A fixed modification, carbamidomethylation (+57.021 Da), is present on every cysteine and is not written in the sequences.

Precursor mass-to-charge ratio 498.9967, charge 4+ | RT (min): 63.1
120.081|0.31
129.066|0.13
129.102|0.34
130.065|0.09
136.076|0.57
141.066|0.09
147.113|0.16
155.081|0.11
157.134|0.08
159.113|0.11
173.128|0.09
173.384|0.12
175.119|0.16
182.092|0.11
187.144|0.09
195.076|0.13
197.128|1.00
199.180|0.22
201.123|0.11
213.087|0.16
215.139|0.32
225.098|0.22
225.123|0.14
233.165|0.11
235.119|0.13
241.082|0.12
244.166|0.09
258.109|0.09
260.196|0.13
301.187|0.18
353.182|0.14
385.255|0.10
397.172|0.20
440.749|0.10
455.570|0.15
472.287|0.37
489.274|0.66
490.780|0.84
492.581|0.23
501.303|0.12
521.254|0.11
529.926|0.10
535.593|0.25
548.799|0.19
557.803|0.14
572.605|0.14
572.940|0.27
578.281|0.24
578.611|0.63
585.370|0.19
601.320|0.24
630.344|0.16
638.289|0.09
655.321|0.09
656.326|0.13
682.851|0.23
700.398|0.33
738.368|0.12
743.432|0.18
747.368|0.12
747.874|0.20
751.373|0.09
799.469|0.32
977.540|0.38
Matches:
- ELQEEYSHPHLETVGPK, 99%
Modified residues: none | Intensity explained: 36% | Backbone bonds with an ion: 12 of 16 | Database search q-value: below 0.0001 | Order not shown by the fragments: E1-E4, T13-V14
Peak assignments: {"y1-18": 129.10, "Y immonium": 136.08, "y1": 147.11, "a2": 215.14, "b2-18": 225.12, "y2": 244.17, "y3": 301.19, "b3-18": 353.18, "y8(2+)": 440.75, "y12(3+)": 455.57, "y9(2+)": 489.27, "y5": 501.30, "y10-18(2+)": 548.80, "y10(2+)": 557.80, "y11(2+)": 601.32, "y6": 630.34, "y12(2+)": 682.85, "y13-18(2+)": 738.37, "y7": 743.43, "y13(2+)": 747.37, "y13(2+)+i": 747.87, "y9": 977.54}
Probable second peptide in the scan: QAVDISPLR, 2+, precursor 499.78. Ions: y1 175.12, y3 385.26, y4 472.29, y5 585.37, y6 700.40, y7 799.47

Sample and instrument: Sample details: organism: human gut microbiota; material: fecal microbes (stool). The digest was prepared with trypsin. Spectra were acquired by HCD fragmentation; the instrument was Orbitrap Fusion.